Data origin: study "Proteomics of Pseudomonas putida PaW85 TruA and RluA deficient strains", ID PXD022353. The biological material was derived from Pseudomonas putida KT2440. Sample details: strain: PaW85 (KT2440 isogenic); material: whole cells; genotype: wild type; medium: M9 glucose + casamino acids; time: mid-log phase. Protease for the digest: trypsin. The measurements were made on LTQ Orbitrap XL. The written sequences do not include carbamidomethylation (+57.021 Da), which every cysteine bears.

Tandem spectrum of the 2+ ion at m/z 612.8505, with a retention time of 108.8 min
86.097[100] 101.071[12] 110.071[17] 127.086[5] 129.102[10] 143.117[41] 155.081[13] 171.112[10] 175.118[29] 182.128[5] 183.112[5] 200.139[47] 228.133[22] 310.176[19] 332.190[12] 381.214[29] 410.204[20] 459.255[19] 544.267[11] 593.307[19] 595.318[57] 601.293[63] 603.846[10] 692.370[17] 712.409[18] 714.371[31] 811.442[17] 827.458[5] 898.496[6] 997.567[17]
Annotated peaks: 86.10 is Imm-L/I, 601.29 is y7, 200.14 is a2, 143.12 is int(VA-CO), 714.37 is y8, 381.21 is b4-NH3, 228.13 is b2, 310.18 is b3-NH3, 997.57 is y11, 155.08 is int(GP), 101.07 is a1, 332.19 is y4, 544.27 is y6, 129.10 is y1-H2O, 603.85 is precursor-H2O²⁺, 171.11 is int(VA), 898.50 is y10, 127.09 is int(GP-CO), 827.46 is y9
Top hit: QVVALIGPN[+0.9840]GAGK (probable)
Formula: C54H93N15O17 | Theoretical neutral mass: 1223.6874 Da | Error: -0.8 ppm | Share of listed intensity explained: 67% | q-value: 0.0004 | Source protein: Branched chain amino acid transporter-ATP binding subunit (livG, Q88NR7) | Organism: Pseudomonas putida | Neutral mass: 1223.686 Da